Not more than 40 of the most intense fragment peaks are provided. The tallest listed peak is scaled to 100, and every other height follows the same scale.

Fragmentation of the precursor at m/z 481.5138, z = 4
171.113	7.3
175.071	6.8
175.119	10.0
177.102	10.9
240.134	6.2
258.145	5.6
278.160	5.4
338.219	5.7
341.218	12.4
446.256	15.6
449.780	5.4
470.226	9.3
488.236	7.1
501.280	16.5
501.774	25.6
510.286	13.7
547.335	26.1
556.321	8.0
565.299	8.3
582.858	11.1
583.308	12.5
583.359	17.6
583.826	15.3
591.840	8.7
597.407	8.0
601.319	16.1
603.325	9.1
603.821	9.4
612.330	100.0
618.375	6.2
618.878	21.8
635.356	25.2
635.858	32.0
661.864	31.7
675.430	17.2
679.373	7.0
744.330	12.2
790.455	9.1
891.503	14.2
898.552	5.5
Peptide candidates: {"EKETIVGFQTDKPFKR": "99%"}
Modifications: none | Formula: C87H139N23O26 | Precursor error: -0.0 ppm | Intensity explained: 61% | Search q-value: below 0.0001
Fragment ions: 175.12 [y1]; 240.13 [b2-H2O]; 258.15 [b2]; 338.22 [y5 2+]; 446.26 [y7 2+]; 470.23 [b4-H2O]; 488.24 [b4]; 501.28 [y8-H2O 2+]; 501.77 [y8-NH3 2+]; 510.29 [y8 2+]; 547.34 [y4]; 583.31 [b5-H2O]; 601.32 [b5]; 603.33 [y10-H2O 2+]; 603.82 [y10-NH3 2+]; 612.33 [y10 2+]; 661.86 [y11 2+]; 675.43 [y5]; 790.46 [y6]; 891.50 [y7]

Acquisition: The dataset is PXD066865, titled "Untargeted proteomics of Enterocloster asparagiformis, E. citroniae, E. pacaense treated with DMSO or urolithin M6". The sample: material: cell lysate; treatment: vehicle (DMSO); time: 4 h. Proteolysis: trypsin. Recorded on Orbitrap Fusion.